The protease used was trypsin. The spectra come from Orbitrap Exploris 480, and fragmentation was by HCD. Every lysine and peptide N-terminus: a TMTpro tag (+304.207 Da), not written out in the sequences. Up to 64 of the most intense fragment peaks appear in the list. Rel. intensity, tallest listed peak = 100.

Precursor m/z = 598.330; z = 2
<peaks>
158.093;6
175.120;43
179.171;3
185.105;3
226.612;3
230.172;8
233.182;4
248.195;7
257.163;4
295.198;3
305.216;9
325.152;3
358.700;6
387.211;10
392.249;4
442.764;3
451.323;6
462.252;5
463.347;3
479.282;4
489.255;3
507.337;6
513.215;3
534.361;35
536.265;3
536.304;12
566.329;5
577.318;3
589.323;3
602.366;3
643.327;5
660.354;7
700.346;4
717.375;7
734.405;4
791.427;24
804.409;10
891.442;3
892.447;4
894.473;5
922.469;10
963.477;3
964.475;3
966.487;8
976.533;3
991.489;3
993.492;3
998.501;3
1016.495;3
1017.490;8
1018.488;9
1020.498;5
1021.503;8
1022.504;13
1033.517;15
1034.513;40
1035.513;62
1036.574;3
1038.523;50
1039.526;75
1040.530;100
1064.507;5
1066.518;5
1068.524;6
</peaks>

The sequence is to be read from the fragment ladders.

A precursor at m/z 598.330 with charge 2+ means a neutral mass of 1194.645 Da.

y series (read from the C-terminus; start 19.018, water plus a proton):
y1 175.120: +156.102 = R
y 462.252: +287.132 = possibly M + R, or T + W
y 660.354: +198.102 = possibly P + T
y 717.375: +57.021 = G
y 804.409: +87.034 = S
The whole peptide (MH+) lies 391.24 above the last y ion, matching S with the terminal +304.21

With a proton (1.007) as the starting point, the b ladder from the N-terminus reads:
b1 392.249: +391.242 = S with the terminal +304.21
b2 479.282: +87.033 = S
b3 536.304: +57.022 = G
b5 734.405: +198.101 = possibly P + T
b6 791.427: +57.022 = G
b7 922.469: +131.042 = M
Subtracting water and the last b ion from MH+: 255.17 = possibly R + V

From b 922.469, y 175.120 and the neutral mass: 99.07 = V

Combined: SSG[198.101]GMVR. These steps give only the mass of each gap.

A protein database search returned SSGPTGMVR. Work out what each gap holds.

PT weighs 198.100, for the gap of 198.101.
Total: 1194.635 Da calculated, 1194.645 Da from the precursor.

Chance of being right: 0.99
Assignments:
y1-NH3	158.093
y1	175.120
y2-NH3	257.163
cleaved tag	305.216
b1	392.249
y4	462.252
b2	479.282
b3	536.304
precursor-H2O 2+	589.323
y6-NH3	643.327
y6	660.354
y7-NH3	700.346
y7	717.375
b5	734.405
b6	791.427
y8	804.409
a7	894.473
b7	922.469